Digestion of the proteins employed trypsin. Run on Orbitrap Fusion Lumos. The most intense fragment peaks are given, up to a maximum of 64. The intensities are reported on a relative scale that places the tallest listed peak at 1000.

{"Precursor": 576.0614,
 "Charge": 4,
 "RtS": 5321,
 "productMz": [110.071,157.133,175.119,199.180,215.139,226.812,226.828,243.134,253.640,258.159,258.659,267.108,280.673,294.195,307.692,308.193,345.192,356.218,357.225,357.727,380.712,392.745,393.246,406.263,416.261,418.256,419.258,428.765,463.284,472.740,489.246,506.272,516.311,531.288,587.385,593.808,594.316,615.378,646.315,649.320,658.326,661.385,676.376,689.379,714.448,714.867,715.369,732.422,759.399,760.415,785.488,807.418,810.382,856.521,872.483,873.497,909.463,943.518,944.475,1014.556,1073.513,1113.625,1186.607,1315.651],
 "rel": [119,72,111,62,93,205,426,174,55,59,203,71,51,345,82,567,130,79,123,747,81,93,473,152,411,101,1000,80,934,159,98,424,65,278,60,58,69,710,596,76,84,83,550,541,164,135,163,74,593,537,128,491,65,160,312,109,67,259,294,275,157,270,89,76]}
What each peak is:
175.119 y1 +R
506.272 y4 +PFS
253.640 y4 2+
676.376 y6 +GL
807.418 y7 +M
944.475 y8 +H
472.740 y8 2+
1073.513 y9 +E
1186.607 y10 +L
593.808 y10 2+
1315.651 y11 +E
658.326 y11 2+
714.867 y12 2+ +L
406.263 b1 +(tmtpro)-T
463.284 b2 +G
689.379 b4 +PE
760.415 b5 +A
873.497 b6 +I
489.246 y4-NH3
649.320 y11-H2O 2+
661.385 a4
732.422 a5
356.218 internal-ILE
110.071 imm H
715.369 y12 2+ 13C
Putative IDs: {"(tmtpro)-TGPEAILELEHMGLPFSR": "99%"}
Modified residues: a TMTpro tag on the N-terminus; Molecular formula: C97[13C]7H166N24[15N]2O30S; Precursor error: +0.2 ppm; Explained intensity: 37%; Bond coverage: 13 of 17; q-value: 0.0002; Precursor neutral mass: 2300.216 Da
Likely interfering peptide: (tmtpro)-NPVVAALLDDGLAR (3+), giving y4 416.261, b2 516.311, y5 531.288, b3 615.378, y6 646.315, b4 714.448, y7 759.399, b5 785.488, b6 856.521, y8 872.483, y9 943.518, y10 1014.556, y11 1113.625